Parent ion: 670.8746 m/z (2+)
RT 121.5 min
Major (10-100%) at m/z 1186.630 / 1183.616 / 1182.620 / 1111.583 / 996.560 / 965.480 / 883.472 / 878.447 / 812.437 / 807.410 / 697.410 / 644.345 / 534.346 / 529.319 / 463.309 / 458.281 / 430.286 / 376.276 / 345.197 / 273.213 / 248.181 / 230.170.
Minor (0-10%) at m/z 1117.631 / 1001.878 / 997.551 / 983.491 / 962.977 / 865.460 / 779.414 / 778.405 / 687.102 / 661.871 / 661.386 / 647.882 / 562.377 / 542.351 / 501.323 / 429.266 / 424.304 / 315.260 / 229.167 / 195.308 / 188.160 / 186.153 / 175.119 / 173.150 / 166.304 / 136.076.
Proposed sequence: (tmt)-DLADYASK(tmt) (near certain)
Modifications: a TMT 6/10/11-plex tag on the N-terminus and a TMT 6/10/11-plex tag on K8
Formula: C54[13C]8H99N11[15N]2O19
Theoretical neutral mass: 1339.7389 Da
Bond coverage: 7 of 7
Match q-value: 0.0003
Protein match: Ubiquitin conjugation factor E4 A (UBE4A, Q14139)
Neutral mass: 1339.735 Da
Residues the ladder does not order: none
Identified fragments:
136.076 → immonium Y
230.170 → tag ion
345.197 → b1
376.276 → y1
430.286 → a2
458.281 → b2
463.309 → y2
501.323 → a3
529.319 → b3
534.346 → y3
644.345 → b4
661.871 → parent-H2O(2+)
697.410 → y4
779.414 → a5
807.410 → b5
812.437 → y5
865.460 → y6-H2O
878.447 → b6
883.472 → y6
965.480 → b7
996.560 → y7

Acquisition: Organism of origin: Homo sapiens. Experimental condition: material: lung tissue; clinical group: never-smoker lung adenocarcinoma without EGFR or ALK alteration; extract: tryptic peptides, high-pH reversed-phase fraction, global proteome; fraction: 10. Proteolysis was carried out with trypsin. Instrument and fragmentation method: Q Exactive, HCD.